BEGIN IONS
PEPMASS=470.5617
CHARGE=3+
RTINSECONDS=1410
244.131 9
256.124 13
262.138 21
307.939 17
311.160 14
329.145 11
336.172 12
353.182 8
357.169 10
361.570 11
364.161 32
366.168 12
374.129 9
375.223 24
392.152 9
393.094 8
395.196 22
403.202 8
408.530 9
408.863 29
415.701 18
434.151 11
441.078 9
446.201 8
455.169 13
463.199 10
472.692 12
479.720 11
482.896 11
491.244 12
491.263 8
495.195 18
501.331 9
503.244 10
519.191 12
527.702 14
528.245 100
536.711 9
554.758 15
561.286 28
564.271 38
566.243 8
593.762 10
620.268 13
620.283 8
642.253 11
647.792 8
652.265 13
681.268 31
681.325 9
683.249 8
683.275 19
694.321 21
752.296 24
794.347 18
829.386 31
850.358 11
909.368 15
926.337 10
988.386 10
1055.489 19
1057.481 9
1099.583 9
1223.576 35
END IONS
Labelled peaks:
y2 +DK 262.14
y3 +I 375.22
y5 +AD 561.29
y7 +HM 829.39
y8 2+ +E 479.72
y9 +P 1055.49
y9 2+ 528.25
y11 +PA 1223.58
y11 3+ 408.53
y2-H2O 244.13
y10-H2O 2+ 554.76
int. SPAP 353.18
int. PEH 364.16
int. PAPE 395.20
int. HMAD 455.17
int. PEHMA 566.24
int. PEHMAD 681.27
Proposed peptides:
* VSPAPEHMADIDK [99%]
Modified residues: none
Chemical formula: C60H96N16O21S
Matched intensity: 41%
Backbone bonds with an ion: 7 of 12
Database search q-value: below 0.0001
Protein: UDP-2,3-diacylglucosamine pyrophosphatase LpxI (lpxI, Q9A716)
Location: 142-154
Taxon: Caulobacter vibrioides
Observed mass: 1408.663 Da
Residues the ladder does not order: V1-S2, P3-A4, H7-M8, A9-D10, D12-K13

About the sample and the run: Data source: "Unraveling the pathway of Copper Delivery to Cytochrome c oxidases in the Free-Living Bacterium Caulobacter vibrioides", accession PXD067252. The sample material stems from Caulobacter vibrioides NA1000. Sample conditions: strain: NA1000; material: whole cells. Proteins were proteolysed with trypsin. The spectra were recorded on timsTOF Pro.